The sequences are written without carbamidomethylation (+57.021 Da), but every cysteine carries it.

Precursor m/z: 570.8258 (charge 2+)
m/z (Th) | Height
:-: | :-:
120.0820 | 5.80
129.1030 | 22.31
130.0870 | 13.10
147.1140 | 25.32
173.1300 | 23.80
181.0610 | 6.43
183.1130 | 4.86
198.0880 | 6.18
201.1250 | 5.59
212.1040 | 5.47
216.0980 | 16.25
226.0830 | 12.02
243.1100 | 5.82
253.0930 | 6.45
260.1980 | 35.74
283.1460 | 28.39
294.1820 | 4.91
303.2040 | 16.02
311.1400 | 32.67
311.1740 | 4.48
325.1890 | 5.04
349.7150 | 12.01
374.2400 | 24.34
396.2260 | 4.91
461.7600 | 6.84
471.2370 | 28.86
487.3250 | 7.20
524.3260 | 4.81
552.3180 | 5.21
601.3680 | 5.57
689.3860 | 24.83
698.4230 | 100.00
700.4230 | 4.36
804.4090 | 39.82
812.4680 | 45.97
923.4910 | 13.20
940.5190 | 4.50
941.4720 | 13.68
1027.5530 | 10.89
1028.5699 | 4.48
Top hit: LSQNPNLAGVK
How sure: 0.99
Calculated mass: 1139.6299 Da
Matched intensity: 60%
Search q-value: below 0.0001
Order taken from the database: G9-V10
Assignments:
y1-H2O 129.1030
y1-NH3 130.0870
y1 147.1140
a2 173.1300
b2-H2O 183.1130
internal SQ-H2O 198.0880
b2 201.1250
internal NP 212.1040
internal SQ 216.0980
internal QN 243.1100
y3 303.2040
b3-H2O 311.1740
internal PNL 325.1890
y7++ 349.7150
y4 374.2400
internal PNLA 396.2260
y5 487.3250
internal PNLAGV 552.3180
y6 601.3680
y7 698.4230
y8 812.4680
y9-NH3 923.4910
y9 940.5190
y10 1027.5530

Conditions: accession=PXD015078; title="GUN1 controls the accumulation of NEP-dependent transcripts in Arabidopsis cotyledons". In terms of species, the sample is from Arabidopsis thaliana. Conditions of this sample: strain: Col-0; genotype: wild type; material: seedlings (cotyledons); treatment: lincomycin; time: 6 days after sowing; extract: soluble protein fraction. The sample was digested using trypsin. Acquisition instrument: Q Exactive.